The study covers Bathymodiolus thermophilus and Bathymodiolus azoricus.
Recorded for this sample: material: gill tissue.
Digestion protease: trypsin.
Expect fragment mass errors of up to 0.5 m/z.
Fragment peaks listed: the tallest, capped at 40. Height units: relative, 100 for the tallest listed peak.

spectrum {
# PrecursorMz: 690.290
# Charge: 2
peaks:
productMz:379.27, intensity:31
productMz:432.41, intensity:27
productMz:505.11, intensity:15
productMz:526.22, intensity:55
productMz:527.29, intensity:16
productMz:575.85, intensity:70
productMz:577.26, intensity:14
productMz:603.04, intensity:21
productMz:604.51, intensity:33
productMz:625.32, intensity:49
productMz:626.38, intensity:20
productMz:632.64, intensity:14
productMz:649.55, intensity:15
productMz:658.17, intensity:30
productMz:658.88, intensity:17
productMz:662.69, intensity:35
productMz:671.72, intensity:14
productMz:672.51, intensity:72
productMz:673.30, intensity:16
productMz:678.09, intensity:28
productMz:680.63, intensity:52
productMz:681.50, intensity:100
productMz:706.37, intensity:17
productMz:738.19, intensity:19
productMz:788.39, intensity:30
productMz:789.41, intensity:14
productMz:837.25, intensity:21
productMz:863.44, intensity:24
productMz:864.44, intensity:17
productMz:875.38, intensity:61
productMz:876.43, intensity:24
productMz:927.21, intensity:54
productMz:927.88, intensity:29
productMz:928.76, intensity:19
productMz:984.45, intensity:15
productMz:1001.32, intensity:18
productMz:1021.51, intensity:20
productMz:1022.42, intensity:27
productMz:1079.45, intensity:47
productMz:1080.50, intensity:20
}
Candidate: DNAGM(+15.99)SYVM(+15.99)FGR
Reliability: 0.99
Modifications: oxidation on M5 and oxidation on M9
Molecular formula: C57H86N16O20S2
Intensity explained: 52%
Bonds covered: 8 of 11
Observed mass: 1378.565 Da
Order not shown by the fragments: D1-N2, F10-R12
Annotated peaks: 379.27 is y3 | 505.11 is b5 | 526.22 is y4 | 527.29 is y4 iso1 | 575.85 is y10²⁺ | 625.32 is y5 | 626.38 is y5 iso1 | 681.50 is precursor-H2O²⁺ | 738.19 is b7-NH3 | 788.39 is y6 | 789.41 is y6 iso1 | 837.25 is b8-NH3 | 875.38 is y7 | 876.43 is y7 iso1 | 1001.32 is b9 | 1022.42 is y8 | 1079.45 is y9 | 1080.50 is y9 iso1